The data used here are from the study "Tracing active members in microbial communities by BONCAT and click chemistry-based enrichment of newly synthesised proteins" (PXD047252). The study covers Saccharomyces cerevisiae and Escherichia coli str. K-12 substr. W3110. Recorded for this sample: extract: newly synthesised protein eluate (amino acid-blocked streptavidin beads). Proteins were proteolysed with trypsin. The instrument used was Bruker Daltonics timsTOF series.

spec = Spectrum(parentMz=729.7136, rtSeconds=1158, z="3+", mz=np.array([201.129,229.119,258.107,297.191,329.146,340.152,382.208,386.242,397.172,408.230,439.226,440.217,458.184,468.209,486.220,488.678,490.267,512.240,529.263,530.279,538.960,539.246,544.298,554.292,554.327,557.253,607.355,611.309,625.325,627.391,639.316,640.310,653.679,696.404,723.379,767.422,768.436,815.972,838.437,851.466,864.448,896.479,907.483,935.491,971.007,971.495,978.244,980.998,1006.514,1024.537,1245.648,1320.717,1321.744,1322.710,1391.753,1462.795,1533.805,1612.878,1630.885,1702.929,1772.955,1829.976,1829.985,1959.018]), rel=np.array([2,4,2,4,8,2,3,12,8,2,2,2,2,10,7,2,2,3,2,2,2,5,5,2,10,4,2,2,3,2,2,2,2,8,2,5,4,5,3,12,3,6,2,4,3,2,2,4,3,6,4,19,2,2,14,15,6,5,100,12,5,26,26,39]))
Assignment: EVEGAAPAAAPAKQEAAAPAPAAK
Assignment confidence: 99%
Modifications: none
Mass error: -6.5 ppm
Matched intensity: 75%
Bond coverage: 14 of 23
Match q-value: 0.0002
Organism: Escherichia coli
Neutral mass: 2186.119 Da
Order not fixed by the main ion series: E1-V2, P11-K13, E15-A16, P19-A20, P21-K24
Explained peaks:
mz,ion
386.242,y4
554.327,y6
696.404,y8
896.479,y10
1024.537,y11
1320.717,y14
1391.753,y15
1462.795,y16
767.422,y17^2
1630.885,y18
851.466,y19^2
1772.955,y20
1829.985,y21
1959.018,y22
653.679,y22^3
229.119,b2
486.220,b5
557.253,b6
1006.514,y11-H2O
723.379,y16-NH3^2
1612.878,y18-H2O
971.007,y22-H2O^2
971.495,y22-NH3^2
340.152,b3-H2O
397.172,b4-H2O
468.209,b5-H2O
539.246,b6-H2O
529.263,a6
258.107,int QE
297.191,int PAK
329.146,int QEA
554.292,int PAKQE
625.325,int PAKQEA